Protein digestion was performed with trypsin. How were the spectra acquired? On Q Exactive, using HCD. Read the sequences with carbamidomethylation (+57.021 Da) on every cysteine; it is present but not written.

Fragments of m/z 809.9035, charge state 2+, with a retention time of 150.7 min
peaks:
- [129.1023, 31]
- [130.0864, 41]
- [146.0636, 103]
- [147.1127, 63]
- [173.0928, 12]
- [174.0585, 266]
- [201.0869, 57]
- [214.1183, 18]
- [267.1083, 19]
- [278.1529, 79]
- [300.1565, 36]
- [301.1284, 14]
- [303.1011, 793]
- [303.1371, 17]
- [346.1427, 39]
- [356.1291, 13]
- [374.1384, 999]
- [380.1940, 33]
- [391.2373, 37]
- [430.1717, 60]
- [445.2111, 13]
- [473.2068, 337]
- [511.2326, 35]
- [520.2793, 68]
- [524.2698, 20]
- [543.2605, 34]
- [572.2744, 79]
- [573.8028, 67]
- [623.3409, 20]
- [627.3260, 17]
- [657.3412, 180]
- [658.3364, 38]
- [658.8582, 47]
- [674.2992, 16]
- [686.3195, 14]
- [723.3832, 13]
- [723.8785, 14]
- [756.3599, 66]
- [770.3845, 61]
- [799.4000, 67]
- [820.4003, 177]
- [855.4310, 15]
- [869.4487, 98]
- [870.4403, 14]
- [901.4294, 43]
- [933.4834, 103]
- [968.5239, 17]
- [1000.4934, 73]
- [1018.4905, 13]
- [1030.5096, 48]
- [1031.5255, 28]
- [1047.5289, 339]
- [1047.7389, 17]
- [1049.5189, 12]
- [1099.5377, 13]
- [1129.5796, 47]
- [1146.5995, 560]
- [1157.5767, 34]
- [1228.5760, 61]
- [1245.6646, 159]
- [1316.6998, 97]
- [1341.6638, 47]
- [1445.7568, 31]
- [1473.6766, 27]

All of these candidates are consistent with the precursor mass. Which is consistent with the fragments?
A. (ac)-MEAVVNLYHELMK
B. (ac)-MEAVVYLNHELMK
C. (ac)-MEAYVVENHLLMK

Answer: A, (ac)-MEAVVNLYHELMK.

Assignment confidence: very high, 99%
Peak identities:
129.1023,y1-H2O
130.0864,y1-NH3
146.0636,a1
147.1127,y1
173.0928,int. EA-CO
174.0585,b1
201.0869,int. EA
214.1183,int. VN
267.1083,int. HE
278.1529,y2
300.1565,int. EAV
301.1284,int. YH
303.1011,b2
346.1427,a3
356.1291,b3-H2O
374.1384,b3
380.1940,int. HEL
391.2373,y3
430.1717,int. YHE
445.2111,a4
473.2068,b4
511.2326,int. HELM
520.2793,y4
524.2698,y8 2+
543.2605,int. LYHE
572.2744,b5
573.8028,y9 2+
623.3409,y10 2+
657.3412,y5
658.8582,y11 2+
686.3195,b6
723.3832,y12 2+
723.8785,y12 2+ iso1
799.4000,b7
820.4003,y6
933.4834,y7
1030.5096,y8-NH3
1047.5289,y8
1099.5377,b9
1129.5796,y9-NH3
1146.5995,y9
1228.5760,b10
1245.6646,y10
1316.6998,y11
1341.6638,b11
1445.7568,y12